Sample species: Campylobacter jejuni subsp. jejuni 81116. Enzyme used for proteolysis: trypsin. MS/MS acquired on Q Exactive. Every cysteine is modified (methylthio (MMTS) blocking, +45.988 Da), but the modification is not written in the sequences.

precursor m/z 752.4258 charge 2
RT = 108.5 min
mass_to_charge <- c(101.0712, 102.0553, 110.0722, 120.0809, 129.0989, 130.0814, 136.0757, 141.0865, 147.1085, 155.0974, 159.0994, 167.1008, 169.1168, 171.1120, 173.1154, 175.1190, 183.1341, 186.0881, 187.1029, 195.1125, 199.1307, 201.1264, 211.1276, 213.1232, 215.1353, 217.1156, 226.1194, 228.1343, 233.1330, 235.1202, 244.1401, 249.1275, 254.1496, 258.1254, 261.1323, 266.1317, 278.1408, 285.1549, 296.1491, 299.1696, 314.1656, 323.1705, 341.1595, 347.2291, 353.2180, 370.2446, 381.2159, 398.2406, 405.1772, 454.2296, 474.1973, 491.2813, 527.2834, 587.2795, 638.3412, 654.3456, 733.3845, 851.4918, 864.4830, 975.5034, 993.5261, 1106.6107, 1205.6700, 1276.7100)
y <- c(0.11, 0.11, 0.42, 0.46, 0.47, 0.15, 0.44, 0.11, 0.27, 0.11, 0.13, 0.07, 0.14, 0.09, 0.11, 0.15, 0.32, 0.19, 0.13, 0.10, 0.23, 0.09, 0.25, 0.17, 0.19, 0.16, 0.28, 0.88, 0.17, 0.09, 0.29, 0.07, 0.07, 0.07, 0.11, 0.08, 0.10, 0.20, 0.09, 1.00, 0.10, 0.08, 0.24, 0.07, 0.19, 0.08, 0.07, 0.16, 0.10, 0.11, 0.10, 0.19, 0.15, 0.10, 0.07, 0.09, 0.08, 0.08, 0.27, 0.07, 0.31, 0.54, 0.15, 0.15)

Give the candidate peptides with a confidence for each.
INAVIEIPYGSSIK [0.99]

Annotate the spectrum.
ion	m/z
b3	299.1696
b2	228.1343
y10	1106.6107
immonium Y	136.0757
y9	993.5261
y8	864.4830
NAV internal	285.1549
y5	491.2813
b4	398.2406
y11	1205.6700
y12	1276.7100
immonium E	102.0553
PYGS internal	405.1772
y6	654.3456
y7-H2O	733.3845
a4	370.2446
b4-NH3	381.2159
y3	347.2291